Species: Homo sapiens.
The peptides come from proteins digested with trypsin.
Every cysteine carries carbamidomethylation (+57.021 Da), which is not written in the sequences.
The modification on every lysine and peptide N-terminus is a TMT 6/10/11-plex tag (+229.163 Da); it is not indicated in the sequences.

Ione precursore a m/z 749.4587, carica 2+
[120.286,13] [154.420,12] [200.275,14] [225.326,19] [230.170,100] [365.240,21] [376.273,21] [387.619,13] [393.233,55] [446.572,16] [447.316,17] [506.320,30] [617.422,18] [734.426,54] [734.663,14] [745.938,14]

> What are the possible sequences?
YIIDFGLAK (high, 99%)

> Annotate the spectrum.
intact tag 230.17, b1 393.23, b4 734.43, b2 506.32, y1 376.27, a1 365.24, y4 617.42, y2 447.32

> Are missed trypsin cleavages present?
No, none.